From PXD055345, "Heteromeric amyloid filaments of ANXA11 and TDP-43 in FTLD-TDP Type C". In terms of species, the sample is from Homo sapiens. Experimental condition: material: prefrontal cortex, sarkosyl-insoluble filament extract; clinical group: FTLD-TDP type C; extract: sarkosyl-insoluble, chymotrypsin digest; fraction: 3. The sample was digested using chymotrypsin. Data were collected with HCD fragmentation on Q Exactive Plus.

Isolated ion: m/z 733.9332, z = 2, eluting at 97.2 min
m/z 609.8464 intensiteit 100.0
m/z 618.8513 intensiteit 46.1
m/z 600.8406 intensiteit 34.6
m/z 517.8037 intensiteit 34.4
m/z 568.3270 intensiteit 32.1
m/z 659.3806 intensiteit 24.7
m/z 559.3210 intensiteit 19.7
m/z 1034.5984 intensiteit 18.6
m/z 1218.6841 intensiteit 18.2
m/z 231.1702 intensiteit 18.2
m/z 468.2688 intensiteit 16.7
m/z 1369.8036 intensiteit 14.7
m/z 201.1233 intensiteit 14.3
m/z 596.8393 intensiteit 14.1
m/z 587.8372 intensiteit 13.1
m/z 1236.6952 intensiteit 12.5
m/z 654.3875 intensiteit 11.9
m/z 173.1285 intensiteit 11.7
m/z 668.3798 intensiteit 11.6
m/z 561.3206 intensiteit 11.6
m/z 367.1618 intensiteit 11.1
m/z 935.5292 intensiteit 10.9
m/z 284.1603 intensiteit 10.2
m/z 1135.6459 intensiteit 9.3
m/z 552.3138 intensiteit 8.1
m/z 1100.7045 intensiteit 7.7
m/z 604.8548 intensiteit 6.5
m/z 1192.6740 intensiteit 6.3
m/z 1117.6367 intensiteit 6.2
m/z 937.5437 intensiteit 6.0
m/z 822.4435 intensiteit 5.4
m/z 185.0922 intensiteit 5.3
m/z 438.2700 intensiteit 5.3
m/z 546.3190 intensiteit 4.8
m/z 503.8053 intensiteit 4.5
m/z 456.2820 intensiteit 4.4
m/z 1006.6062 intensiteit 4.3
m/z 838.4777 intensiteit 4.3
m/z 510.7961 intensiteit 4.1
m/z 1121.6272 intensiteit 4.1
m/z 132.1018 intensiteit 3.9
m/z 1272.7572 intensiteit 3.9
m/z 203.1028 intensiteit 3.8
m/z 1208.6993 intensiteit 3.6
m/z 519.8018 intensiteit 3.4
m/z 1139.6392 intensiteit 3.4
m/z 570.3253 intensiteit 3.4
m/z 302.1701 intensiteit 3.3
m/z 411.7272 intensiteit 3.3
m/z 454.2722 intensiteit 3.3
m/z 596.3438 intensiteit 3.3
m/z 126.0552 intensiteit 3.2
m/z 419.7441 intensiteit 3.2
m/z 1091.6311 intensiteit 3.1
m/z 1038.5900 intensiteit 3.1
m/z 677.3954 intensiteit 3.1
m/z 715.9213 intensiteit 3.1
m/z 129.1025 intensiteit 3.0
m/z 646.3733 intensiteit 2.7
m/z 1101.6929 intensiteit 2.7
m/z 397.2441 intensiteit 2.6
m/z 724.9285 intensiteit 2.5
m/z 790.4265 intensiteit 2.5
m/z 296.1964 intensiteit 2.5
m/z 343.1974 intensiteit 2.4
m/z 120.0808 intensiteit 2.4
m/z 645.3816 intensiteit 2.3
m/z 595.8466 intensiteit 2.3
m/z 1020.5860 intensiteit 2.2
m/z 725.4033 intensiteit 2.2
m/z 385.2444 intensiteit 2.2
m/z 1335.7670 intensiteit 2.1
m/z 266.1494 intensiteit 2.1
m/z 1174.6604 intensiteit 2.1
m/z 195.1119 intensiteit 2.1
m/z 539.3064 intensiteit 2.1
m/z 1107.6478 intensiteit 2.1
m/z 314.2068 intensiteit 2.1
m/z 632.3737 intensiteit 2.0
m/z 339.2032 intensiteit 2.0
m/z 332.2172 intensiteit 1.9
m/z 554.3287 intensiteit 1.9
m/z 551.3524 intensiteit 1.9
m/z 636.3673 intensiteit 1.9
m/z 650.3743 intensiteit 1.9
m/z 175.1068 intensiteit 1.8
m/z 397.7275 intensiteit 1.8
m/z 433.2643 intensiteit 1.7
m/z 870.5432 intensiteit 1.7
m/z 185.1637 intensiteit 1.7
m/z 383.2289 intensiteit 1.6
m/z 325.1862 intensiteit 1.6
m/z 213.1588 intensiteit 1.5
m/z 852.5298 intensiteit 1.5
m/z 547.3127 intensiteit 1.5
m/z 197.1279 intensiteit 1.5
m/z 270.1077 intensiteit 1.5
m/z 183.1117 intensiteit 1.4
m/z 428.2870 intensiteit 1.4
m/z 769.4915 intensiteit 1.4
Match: PPGDLRSVLVTTVL (0.99)
Modifications: none
Intensity explained: 67%
Cleavages seen: 9 of 13
Species: Homo sapiens
Measured neutral mass: 1465.852 Da
What each peak is: 132.1018 [y1] | 173.1285 [int(VT-CO)] | 175.1068 [int(TT-CO)] | 183.1117 [int(VT-H2O)] | 185.0922 [int(TT-H2O)] | 195.1119 [b2] | 201.1233 [int(VT)] | 203.1028 [int(TT)] | 213.1588 [y2-H2O] | 231.1702 [y2] | 270.1077 [int(PGD)] | 284.1603 [int(VTT-H2O)] | 302.1701 [int(VTT)] | 314.2068 [y3-H2O] | 332.2172 [y3] | 367.1618 [b4] | 411.7272 [b8^2] | 433.2643 [y4] | 468.2688 [b9^2] | 517.8037 [b10^2] | 559.3210 [b11-H2O^2] | 568.3270 [b11^2] | 609.8464 [b12-H2O^2] | 618.8513 [b12^2] | 659.3806 [b13-H2O^2] | 668.3798 [b13^2] | 724.9285 [precursor-H2O^2] | 822.4435 [b8] | 935.5292 [b9] | 1006.6062 [a10] | 1034.5984 [b10] | 1100.7045 [y10] | 1107.6478 [a11] | 1117.6367 [b11-H2O] | 1135.6459 [b11] | 1208.6993 [a12] | 1218.6841 [b12-H2O] | 1236.6952 [b12] | 1272.7572 [y12] | 1335.7670 [b13] | 1369.8036 [y13]